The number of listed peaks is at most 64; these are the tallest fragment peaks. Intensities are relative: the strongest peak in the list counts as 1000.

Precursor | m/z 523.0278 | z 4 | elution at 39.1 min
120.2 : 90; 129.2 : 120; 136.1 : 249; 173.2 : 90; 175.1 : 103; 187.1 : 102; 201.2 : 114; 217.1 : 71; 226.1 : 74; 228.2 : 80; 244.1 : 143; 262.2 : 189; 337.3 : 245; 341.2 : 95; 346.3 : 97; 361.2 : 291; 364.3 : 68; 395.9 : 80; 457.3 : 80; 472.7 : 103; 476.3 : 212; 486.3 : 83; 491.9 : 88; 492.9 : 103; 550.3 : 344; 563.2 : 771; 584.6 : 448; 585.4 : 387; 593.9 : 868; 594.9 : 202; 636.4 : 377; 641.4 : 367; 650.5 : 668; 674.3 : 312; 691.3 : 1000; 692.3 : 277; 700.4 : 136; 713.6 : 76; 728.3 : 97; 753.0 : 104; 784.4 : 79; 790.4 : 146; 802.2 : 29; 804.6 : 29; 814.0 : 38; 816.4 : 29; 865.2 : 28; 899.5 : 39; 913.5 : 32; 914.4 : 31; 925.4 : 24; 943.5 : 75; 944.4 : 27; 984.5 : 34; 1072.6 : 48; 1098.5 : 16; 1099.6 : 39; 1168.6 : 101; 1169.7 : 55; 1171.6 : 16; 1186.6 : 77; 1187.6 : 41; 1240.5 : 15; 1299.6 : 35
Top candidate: KDRLALSEADSLVQSDVSR (0.99)
Modifications: none | Elemental formula: C86H149N27O33 | Calculated mass: 2088.0811 Da | Mass error: +0.5 ppm | Bond coverage: 13 of 18 | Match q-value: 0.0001 | Taxon: Mus musculus
Peak identities:
y1	175.1
y2	262.2
y3	361.2
y4	476.3
y5	563.2
y6	691.3
y6++	346.3
y7	790.4
b2	244.1
b7	784.4
b8	913.5
b8++	457.3
b9	984.5
b9++	492.9
b10	1099.6
b10++	550.3
b11	1186.6
b11++	593.9
b12	1299.6
b12++	650.5
y6-NH3	674.3
b2-H2O	226.1
b11-H2O	1168.6
b12-H2O++	641.4
y6 M+1	692.3
b11-H2O M+1	1169.7
b11 M+1	1187.6

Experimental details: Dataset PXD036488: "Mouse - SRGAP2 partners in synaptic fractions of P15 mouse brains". Material from Mus musculus was analysed. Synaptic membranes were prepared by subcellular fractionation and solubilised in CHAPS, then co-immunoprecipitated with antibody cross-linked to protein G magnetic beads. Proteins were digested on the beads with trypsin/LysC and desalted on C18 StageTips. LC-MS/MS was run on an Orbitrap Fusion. Recorded for this sample: strain: Swiss; material: brain synaptic membrane fraction; time: postnatal day 15; extract: co-immunoprecipitation, on-bead tryptic digest. Cleavage enzyme: trypsin. Instrument and fragmentation method: Orbitrap Fusion, HCD. Expect fragment mass errors of up to 0.5 m/z.